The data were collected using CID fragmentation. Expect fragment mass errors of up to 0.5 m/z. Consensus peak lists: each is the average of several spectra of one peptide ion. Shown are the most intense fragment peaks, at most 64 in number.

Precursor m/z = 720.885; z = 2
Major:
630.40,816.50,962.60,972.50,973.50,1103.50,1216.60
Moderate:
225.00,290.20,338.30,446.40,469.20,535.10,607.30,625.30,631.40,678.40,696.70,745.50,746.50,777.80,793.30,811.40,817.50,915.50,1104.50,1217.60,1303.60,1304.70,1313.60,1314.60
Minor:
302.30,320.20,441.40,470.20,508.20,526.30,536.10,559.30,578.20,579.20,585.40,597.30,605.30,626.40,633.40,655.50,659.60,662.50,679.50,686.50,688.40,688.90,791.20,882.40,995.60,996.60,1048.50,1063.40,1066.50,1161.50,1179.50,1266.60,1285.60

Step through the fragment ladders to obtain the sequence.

The neutral mass calculated from the precursor m/z 720.885 and charge 2+ is 1439.755 Da.

Start at 19.018 (water plus a proton) and follow the y series from the C-terminus:
y(n) 446.40: +427.38 = residues not identified by this step
y(n) 559.30: +112.90 = L/I
y(n) 630.40: +71.10 = A
y(n) 745.50: +115.10 = D
y(n) 816.50: +71.00 = A
y(n) 915.50: +99.00 = V
y(n) 972.50: +57.00 = G
y(n) 1103.50: +131.00 = M
y(n) 1216.60: +113.10 = L/I
y(n) 1303.60: +87.00 = S
Subtracting the last y ion from MH+: 137.16 = H

We read the b series from the N-terminus, starting from a proton (1.007):
b2 225.00: +223.99 = a gap that fits H + S (order open)
b3 338.30: +113.30 = L/I
b4 469.20: +130.90 = M
b5 526.30: +57.10 = G
b6 625.30: +99.00 = V
b(n) 811.40: +186.10 = a gap that fits W, or A + D, or E + G, or S + V (order open)
b(n) 882.40: +71.00 = A
b(n) 995.60: +113.20 = L/I
b(n) 1066.50: +70.90 = A
b(n) 1179.50: +113.00 = L/I
b(n) 1266.60: +87.10 = S
Whole peptide (MH+, less water) minus the last b ion: 156.15 = R

Sequence matched: HSLMGVADALAISR (theoretical mass 1439.755 Da). The mass differences alone cannot distinguish L from I.

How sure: 0.99
What each peak is: b2 at 225.00, b3-H2O at 320.20, b3 at 338.30, y4 at 446.40, b4 at 469.20, b4 isotope at 470.20, b5-H2O at 508.20, b5 at 526.30, y5 at 559.30, a6 at 597.30, b6-H2O at 607.30, b6 at 625.30, b6 isotope at 626.40, y6 at 630.40, y6 isotope at 631.40, b7-H2O at 678.40, b7-H2O isotope at 679.50, y7 at 745.50, y7 isotope at 746.50, b8-H2O at 793.30, b8 at 811.40, y8 at 816.50, y8 isotope at 817.50, b9 at 882.40, y9 at 915.50, y10 at 972.50, y10 isotope at 973.50, b10 at 995.60, b11-H2O at 1048.50, b11 at 1066.50, y11 at 1103.50, y11 isotope at 1104.50, b12-H2O at 1161.50, b12 at 1179.50, y12 at 1216.60, y12 isotope at 1217.60, b13 at 1266.60, y13-H2O at 1285.60, y13 at 1303.60, y13 isotope at 1304.70